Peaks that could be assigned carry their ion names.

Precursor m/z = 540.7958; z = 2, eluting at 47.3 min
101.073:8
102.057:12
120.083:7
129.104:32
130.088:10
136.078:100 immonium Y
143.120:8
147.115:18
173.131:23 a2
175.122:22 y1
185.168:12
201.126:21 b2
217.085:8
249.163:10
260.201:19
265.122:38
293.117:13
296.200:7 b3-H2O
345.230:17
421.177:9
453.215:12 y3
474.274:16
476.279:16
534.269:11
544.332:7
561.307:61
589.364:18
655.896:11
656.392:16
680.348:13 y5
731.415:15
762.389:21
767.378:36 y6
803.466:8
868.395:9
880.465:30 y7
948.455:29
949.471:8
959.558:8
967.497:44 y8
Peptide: ISLSNLYDR, probability 0.99
Mass error: +14.7 ppm; Backbone bonds with an ion: 6 of 8; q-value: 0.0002; Source protein: 6-phospho-beta-glucosidase (CKN69_08660, A0A7Z8CZ20); Protein positions: 366-374; Species: Carnobacterium divergens; Neutral mass: 1079.577 Da
Another precursor seems to contribute: YEQIKQELLSEIK, charge 3, m/z 540.98; its peaks: 147.115 y1; 260.201 y2; 293.117 b2; 421.177 b3; 476.279 y4; 589.364 y5; 959.558 y8

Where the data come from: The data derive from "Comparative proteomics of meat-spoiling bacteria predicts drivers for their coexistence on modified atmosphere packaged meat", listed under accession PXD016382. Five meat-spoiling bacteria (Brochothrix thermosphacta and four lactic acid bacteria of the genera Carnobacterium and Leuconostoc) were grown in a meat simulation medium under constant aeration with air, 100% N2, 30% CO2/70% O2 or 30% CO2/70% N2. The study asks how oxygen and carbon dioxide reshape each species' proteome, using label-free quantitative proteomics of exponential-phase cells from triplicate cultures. Sample details: material: bacterial cells; medium: meat simulation medium; time: exponential growth phase. The protein sample was treated with trypsin for digestion. Data were collected with HCD fragmentation on Q Exactive HF-X.